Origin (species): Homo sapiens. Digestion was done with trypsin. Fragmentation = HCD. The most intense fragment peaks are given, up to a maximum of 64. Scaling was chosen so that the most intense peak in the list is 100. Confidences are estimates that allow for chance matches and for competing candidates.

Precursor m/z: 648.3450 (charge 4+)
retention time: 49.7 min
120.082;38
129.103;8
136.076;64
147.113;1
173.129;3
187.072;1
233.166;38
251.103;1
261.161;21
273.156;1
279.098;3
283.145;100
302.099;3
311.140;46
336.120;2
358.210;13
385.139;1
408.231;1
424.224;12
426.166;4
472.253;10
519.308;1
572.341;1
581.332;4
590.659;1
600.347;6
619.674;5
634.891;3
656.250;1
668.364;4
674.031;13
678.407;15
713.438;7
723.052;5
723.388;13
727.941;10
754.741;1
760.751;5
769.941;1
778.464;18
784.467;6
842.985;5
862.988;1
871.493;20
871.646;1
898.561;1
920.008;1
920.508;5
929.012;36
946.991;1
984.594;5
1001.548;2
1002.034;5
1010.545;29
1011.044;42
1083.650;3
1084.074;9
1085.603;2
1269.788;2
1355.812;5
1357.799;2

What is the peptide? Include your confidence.
  YFLFYDGETVSGKVSLALKNPNK: 99%

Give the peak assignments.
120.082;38 immonium F
129.103;8 y1-H2O
136.076;64 immonium Y
147.113;1 y1
173.129;3 ?
187.072;1 internal-GE
233.166;38 ?
251.103;1 internal-YD-CO
261.161;21 y2
273.156;1 internal-SGK
279.098;3 internal-YD
283.145;100 a2
302.099;3 internal-DGE
311.140;46 b2
336.120;2 internal-YDG
358.210;13 y3
385.139;1 ?
408.231;1 internal-FLF
424.224;12 b3
426.166;4 internal-FYD
472.253;10 y4
519.308;1 y15+++
572.341;1 ?
581.332;4 y17+++
590.659;1 ?
600.347;6 y5
619.674;5 y18+++
634.891;3 y12++
656.250;1 ?
668.364;4 ?
674.031;13 y19+++
678.407;15 y13++
713.438;7 y6
723.052;5 y20+++
723.388;13 y20+++ 13C
727.941;10 y14++
754.741;1 ?
760.751;5 y21+++
769.941;1 ?
778.464;18 y15++
784.467;6 y7
842.985;5 y16++
862.988;1 y17-NH3++
871.493;20 y17++
871.646;1 ?
898.561;1 ?
920.008;1 y18-H2O++
920.508;5 y18-NH3++
929.012;36 y18++
946.991;1 ?
984.594;5 y9
1001.548;2 y19-H2O++
1002.034;5 y19-NH3++
1010.545;29 y19++
1011.044;42 y19++ 13C
1083.650;3 y10
1084.074;9 y20++
1085.603;2 ?
1269.788;2 ?
1355.812;5 y13
1357.799;2 ?

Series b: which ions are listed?
b2 and b3.

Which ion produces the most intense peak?
m/z 283.145 = a2; the first 2 residues (YF), charge 1+, minus CO.

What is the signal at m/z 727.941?
The annotation at m/z 727.941 is y14++, which stands for the last 14 residues (VSGKVSLALKNPNK), charge 2+.